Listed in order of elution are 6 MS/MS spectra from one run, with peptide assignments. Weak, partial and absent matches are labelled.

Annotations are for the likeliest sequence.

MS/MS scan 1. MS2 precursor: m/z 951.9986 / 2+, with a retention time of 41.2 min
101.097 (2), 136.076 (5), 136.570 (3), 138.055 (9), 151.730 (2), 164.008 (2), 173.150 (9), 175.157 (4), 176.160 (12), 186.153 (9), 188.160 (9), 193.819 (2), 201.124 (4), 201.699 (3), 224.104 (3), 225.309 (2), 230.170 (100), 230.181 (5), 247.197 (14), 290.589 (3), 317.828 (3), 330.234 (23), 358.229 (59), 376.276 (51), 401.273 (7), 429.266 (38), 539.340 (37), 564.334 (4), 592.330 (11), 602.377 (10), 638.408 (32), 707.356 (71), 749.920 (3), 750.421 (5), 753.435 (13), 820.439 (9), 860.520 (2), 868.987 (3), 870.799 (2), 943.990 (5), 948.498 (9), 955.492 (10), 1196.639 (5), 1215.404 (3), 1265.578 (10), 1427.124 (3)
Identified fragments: [(376.276, "y1 +K[TMT6plex]"), (539.340, "y2 +Y"), (638.408, "y3 +V"), (753.435, "y4 +N[Deamidated]"), (955.492, "y6 +SD"), (1196.639, "y8 +LQ"), (358.229, "b1 +[TMT6plex]-Q"), (429.266, "b2 +A"), (592.330, "b3 +Y"), (707.356, "b4 +D"), (820.439, "b5 +L"), (948.498, "b6 +Q"), (1265.578, "b9 +SDN[Deamidated]"), (330.234, "a1"), (401.273, "a2"), (564.334, "a3"), (136.076, "immonium Y"), (230.170, "tag ion")]
Plausible peptides:
1. [TMT6plex]-QAYDLQSDN[Deamidated]VYK[TMT6plex] (0.99)
Modified residues: a TMT 6/10/11-plex tag on the N-terminus, deamidation on N9 and a TMT 6/10/11-plex tag on K12
Molecular formula: C79[13C]8H133N17[15N]2O28
Bond coverage: 10 of 11
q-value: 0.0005
Protein match: Nebulin (Neb, A0A571BF58)
Protein's organism: Mus musculus
Observed mass: 1901.983 Da

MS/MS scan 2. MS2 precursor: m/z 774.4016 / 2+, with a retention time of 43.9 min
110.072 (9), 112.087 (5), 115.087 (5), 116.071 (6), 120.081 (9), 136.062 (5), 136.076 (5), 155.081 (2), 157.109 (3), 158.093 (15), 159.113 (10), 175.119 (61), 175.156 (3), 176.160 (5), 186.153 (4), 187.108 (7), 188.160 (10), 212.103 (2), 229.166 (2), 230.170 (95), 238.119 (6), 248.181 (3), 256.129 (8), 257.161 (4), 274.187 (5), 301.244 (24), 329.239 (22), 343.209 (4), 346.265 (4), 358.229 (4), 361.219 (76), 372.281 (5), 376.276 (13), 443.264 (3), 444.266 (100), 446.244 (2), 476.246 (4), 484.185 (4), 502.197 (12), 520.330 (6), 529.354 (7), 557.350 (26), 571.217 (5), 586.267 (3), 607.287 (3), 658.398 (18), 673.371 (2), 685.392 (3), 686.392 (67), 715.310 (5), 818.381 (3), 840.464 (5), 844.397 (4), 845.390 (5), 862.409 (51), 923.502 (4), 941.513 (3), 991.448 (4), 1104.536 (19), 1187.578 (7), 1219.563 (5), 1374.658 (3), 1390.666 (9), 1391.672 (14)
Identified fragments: [(175.119, "y1 +R"), (274.187, "y2 +V"), (361.219, "y3 +S"), (476.246, "y4 +D"), (607.287, "y5 +M"), (862.409, "y8 +PGT"), (991.448, "y9 +E"), (1104.536, "y10 +L"), (1219.563, "y11 +D"), (329.239, "b1 +[TMT6plex]-V"), (444.266, "b2 +D"), (557.350, "b3 +L"), (686.392, "b4 +E"), (840.464, "b6 +PG"), (941.513, "b7 +T"), (1187.578, "b9 +MD"), (157.109, "y1-H2O"), (158.093, "y1-NH3"), (257.161, "y2-NH3"), (343.209, "y3-H2O"), (844.397, "y8-H2O"), (845.390, "y8-NH3"), (923.502, "b7-H2O"), (301.244, "a1"), (529.354, "a3"), (658.398, "a4"), (155.081, "internal PG"), (159.113, "internal SV-CO"), (187.108, "internal SV"), (238.119, "internal PGT-H2O"), (256.129, "internal PGT"), (502.197, "internal PGTMD"), (112.087, "immonium R-NH3"), (230.170, "tag ion")]
Plausible peptides:
1. [TMT6plex]-VDLEPGTMDSVR (0.99)
Modified residues: a TMT 6/10/11-plex tag on the N-terminus
Molecular formula: C62[13C]4H111N16[15N]O23S
Bond coverage: 10 of 11
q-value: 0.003
Observed mass: 1546.789 Da
Cleavage: one end was not made by the enzyme

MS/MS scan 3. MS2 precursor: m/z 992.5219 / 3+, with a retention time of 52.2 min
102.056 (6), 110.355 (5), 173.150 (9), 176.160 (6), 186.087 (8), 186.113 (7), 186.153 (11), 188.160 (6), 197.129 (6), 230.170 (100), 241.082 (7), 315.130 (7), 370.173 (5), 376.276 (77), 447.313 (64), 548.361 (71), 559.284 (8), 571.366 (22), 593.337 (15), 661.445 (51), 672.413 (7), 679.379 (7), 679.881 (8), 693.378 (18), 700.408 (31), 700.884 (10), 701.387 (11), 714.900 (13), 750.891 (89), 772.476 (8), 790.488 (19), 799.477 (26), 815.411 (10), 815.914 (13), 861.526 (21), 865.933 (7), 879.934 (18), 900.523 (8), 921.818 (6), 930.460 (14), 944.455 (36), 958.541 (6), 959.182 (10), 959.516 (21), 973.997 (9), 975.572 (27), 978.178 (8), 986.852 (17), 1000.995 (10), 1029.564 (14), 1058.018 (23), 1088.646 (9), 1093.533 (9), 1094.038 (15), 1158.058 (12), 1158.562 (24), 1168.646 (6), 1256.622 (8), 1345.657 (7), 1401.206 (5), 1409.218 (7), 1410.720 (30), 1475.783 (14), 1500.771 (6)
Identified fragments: [(376.276, "y1 +K[TMT6plex]"), (447.313, "y2 +A"), (548.361, "y3 +T"), (661.445, "y4 +L"), (790.488, "y5 +E"), (861.526, "y6 +A"), (975.572, "y7 +N"), (1088.646, "y8 +I"), (1475.783, "y11 +EEE"), (973.997, "y15^2+"), (571.366, "b2 +[TMT6plex]-IK[Succinyl]"), (700.408, "b3 +E"), (799.477, "b4 +V"), (900.523, "b5 +T"), (1029.564, "b6 +E"), (593.337, "b7^2+ +R"), (693.378, "b9^2+ +AE"), (1500.771, "b10 +D"), (750.891, "b10^2+"), (815.411, "b11^2+ +E"), (879.934, "b12^2+ +E"), (944.455, "b13^2+ +E"), (1000.995, "b14^2+ +I"), (1058.018, "b15^2+ +N"), (1093.533, "b16^2+ +A"), (1158.058, "b17^2+ +E"), (772.476, "y5-H2O"), (958.541, "y7-NH3"), (1168.646, "b7-NH3"), (1256.622, "b19-NH3^2+"), (672.413, "a3"), (986.852, "precursor-NH3^3+"), (186.087, "internal NA"), (315.130, "internal NAE"), (102.056, "immonium E"), (230.170, "tag ion"), (815.914, "b11^2+ iso1"), (1094.038, "b16^2+ iso1"), (1158.562, "b17^2+ iso1")]
Plausible peptides:
1. [TMT6plex]-IK[Succinyl]EVTERAEDEEEINAELTAK[TMT6plex] (0.90)
Modified residues: a TMT 6/10/11-plex tag on the N-terminus, succinylation on K2 and a TMT 6/10/11-plex tag on K21
Molecular formula: C121[13C]8H213N29[15N]2O48
Bond coverage: 18 of 20
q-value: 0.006
Observed mass: 2974.544 Da

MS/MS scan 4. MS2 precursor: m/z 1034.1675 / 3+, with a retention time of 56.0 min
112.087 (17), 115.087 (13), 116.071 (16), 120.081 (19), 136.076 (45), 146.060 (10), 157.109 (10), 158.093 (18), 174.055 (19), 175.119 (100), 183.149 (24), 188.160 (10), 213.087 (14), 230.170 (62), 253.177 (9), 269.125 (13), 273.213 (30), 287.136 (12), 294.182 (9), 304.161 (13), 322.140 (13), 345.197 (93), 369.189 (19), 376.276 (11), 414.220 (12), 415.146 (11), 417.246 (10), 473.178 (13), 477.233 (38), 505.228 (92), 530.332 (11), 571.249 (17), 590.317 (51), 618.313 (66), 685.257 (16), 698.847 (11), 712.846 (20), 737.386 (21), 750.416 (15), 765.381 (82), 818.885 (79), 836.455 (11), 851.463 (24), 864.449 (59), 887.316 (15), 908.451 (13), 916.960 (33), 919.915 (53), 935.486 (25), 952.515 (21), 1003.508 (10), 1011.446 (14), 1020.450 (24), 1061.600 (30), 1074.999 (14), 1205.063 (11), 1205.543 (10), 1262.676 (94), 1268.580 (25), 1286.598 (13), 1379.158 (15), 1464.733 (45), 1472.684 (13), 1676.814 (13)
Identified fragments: [(175.119, "y1 +R"), (304.161, "y2 +E"), (417.246, "y3 +I"), (530.332, "y4 +L"), (750.416, "y6 +GY"), (851.463, "y7 +T"), (1061.600, "y9 +PI"), (1262.676, "y12 +GGS"), (1464.733, "y14 +SD"), (1676.814, "y16 +PD"), (916.960, "y17^2+ +R"), (345.197, "b1 +[TMT6plex]-D"), (505.228, "b2 +C[Carbamidomethyl]"), (618.313, "b3 +I"), (765.381, "b4 +F"), (864.449, "b5 +V"), (935.486, "b6 +A"), (1268.580, "b8 +W[Dioxidation]D"), (712.846, "b9^2+ +R"), (818.885, "b11^2+ +PD"), (919.915, "b13^2+ +SD"), (1020.450, "b16^2+ +GGS"), (157.109, "y1-H2O"), (158.093, "y1-NH3"), (287.136, "y2-NH3"), (908.451, "y17-NH3^2+"), (1074.999, "y19-NH3^2+"), (1011.446, "b16-H2O^2+"), (477.233, "a2"), (590.317, "a3"), (737.386, "a4"), (836.455, "a5"), (213.087, "internal PD"), (322.140, "internal TGY"), (369.189, "internal DRP"), (415.146, "internal PDSD"), (112.087, "immonium R-NH3"), (120.081, "immonium F"), (136.076, "immonium Y"), (230.170, "tag ion")]
Plausible peptides:
1. [TMT6plex]-DC[Carbamidomethyl]IFVAW[Dioxidation]DRPDSDGGSPITGYLIER (0.90)
Modified residues: a TMT 6/10/11-plex tag on the N-terminus, carbamidomethylation on C2 and dioxidation on W7
Molecular formula: C133[13C]4H207N34[15N]O45S
Bond coverage: 17 of 24
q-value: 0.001
Protein match: Titin (Ttn, A2ASS6)
Protein's organism: Mus musculus
Observed mass: 3099.481 Da

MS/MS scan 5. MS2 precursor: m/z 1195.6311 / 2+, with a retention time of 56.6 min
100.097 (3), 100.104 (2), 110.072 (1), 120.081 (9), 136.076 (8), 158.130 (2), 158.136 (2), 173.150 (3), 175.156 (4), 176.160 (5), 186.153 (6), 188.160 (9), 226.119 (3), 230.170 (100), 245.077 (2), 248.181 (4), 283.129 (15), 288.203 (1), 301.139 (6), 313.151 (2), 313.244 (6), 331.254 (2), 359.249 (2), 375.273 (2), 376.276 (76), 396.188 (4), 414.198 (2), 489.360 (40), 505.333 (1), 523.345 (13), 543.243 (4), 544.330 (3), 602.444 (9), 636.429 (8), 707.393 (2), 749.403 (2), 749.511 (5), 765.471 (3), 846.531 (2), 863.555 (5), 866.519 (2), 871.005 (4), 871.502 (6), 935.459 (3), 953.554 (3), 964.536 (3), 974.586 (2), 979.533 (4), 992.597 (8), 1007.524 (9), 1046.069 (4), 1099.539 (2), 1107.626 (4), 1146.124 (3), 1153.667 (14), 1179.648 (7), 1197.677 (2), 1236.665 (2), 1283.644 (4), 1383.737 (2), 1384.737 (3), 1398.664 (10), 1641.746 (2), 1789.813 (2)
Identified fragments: [(376.276, "y1 +K[TMT6plex]"), (489.360, "y2 +L"), (602.444, "y3 +I"), (749.511, "y4 +F"), (863.555, "y5 +N"), (992.597, "y6 +E"), (1107.626, "y7 +D"), (1236.665, "y8 +E"), (1383.737, "y9 +F"), (1007.524, "b6"), (1283.644, "b8 +FE"), (1398.664, "b9 +D"), (1641.746, "b11 +EN"), (359.249, "y1-NH3"), (846.531, "y5-NH3"), (974.586, "y6-H2O"), (979.533, "a6"), (245.077, "internal ED"), (120.081, "immonium F"), (136.076, "immonium Y"), (230.170, "tag ion"), (1384.737, "y9 iso1")]
Plausible peptides:
1. [TMT6plex]-SIYGEK[Succinyl]FEDENFILK[TMT6plex] (0.85)
Modified residues: a TMT 6/10/11-plex tag on the N-terminus, succinylation on K6 and a TMT 6/10/11-plex tag on K15
Molecular formula: C105[13C]8H170N20[15N]2O34
Bond coverage: 9 of 14
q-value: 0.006
Protein match: Peptidyl-prolyl cis-trans isomerase A (Ppia, P17742)
Protein's organism: Mus musculus
Observed mass: 2389.248 Da

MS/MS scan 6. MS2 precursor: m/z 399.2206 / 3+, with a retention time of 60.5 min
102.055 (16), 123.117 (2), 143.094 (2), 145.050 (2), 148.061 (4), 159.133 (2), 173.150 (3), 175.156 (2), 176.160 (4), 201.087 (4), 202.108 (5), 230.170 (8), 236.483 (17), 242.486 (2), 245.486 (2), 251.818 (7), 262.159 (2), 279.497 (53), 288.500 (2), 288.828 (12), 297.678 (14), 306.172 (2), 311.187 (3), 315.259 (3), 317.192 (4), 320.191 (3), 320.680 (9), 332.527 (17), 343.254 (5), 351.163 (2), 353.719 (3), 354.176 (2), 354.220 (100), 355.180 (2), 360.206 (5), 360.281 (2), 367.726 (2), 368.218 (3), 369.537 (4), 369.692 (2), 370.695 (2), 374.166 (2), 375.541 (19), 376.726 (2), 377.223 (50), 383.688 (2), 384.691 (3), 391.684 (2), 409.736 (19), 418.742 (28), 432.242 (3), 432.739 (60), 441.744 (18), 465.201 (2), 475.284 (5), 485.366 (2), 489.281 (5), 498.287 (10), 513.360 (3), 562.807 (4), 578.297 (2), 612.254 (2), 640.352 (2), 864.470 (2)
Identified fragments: [(612.254, "y5"), (343.254, "b1 +[TMT6plex]-L"), (513.360, "b3 +GL"), (864.470, "b6 +ALE[Cation:Ca]"), (201.087, "y2-H2O"), (315.259, "a1"), (485.366, "a3"), (102.055, "immonium E"), (230.170, "tag ion")]
Plausible peptides:
1. [TMT6plex]-LGLALELEA, carrying a calcium ion in place of two protons (+37.947 Da) at an undetermined site (0.40)
Observed mass: 1194.640 Da

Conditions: The sample comes from Mus musculus. Experimental condition: strain: C57BL/6 background; material: tibialis anterior muscle; health: mixed: healthy and Duchenne muscular dystrophy models; multiplexed genotypes: wild type, mdx, mdx52 (3 mice each); fraction: IEF fraction 14. The protease used was trypsin. Run on Q Exactive, fragmented with HCD.